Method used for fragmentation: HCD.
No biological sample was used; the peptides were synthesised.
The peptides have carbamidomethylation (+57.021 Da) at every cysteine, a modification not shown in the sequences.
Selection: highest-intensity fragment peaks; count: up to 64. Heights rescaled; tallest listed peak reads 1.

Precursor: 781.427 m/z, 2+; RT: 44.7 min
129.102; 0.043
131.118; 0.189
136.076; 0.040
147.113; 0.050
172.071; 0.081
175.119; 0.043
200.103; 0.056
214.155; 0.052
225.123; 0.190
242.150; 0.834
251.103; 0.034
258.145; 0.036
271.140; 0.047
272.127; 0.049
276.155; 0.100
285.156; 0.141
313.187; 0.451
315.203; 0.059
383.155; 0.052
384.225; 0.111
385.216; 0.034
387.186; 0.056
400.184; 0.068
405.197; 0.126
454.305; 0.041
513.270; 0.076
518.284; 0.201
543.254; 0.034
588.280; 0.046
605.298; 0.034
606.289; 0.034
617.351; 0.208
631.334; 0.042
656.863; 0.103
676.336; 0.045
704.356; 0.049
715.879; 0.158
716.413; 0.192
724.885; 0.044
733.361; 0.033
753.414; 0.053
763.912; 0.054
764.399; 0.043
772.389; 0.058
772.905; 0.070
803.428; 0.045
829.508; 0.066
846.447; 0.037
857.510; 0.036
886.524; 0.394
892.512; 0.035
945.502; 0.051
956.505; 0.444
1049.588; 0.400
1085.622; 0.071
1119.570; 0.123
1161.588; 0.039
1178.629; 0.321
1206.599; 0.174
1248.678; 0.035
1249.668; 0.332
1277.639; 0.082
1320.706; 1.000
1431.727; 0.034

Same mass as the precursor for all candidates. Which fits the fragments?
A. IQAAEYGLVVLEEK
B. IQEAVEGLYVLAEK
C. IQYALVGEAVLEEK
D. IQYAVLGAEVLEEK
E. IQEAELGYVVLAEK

Answer: A (IQAAEYGLVVLEEK). Match counts for b and y ions: 19 for A, 6 for B, 9 for C, 9 for D and 5 for E.

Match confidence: 0.99
Fragment assignments: 129.102: y1-H2O, 136.076: immonium Y, 147.113: y1, 200.103: internal-QA, 214.155: a2, 225.123: b2-NH3, 242.150: b2, 258.145: y2-H2O, 271.140: internal-QAA, 272.127: internal-AAE, 276.155: y2, 313.187: b3, 384.225: b4, 387.186: y3-H2O, 400.184: internal-QAAE, 405.197: y3, 513.270: b5, 518.284: y4, 617.351: y5, 676.336: b6, 715.879: y13-H2O^2+, 716.413: y6, 724.885: y13^2+, 829.508: y7, 886.524: y8, 945.502: b9, 1049.588: y9, 1178.629: y10, 1249.668: y11, 1320.706: y12, 1431.727: y13-NH3
Likely co-fragmented peptide: GNLASYPIDELVDR, 2+, precursor 781.40. Ions: 172.071: b2, 175.119: y1, 285.156: b3, 606.289: b6, 956.505: y8, 1119.570: y9, 1206.599: y10, 1277.639: y11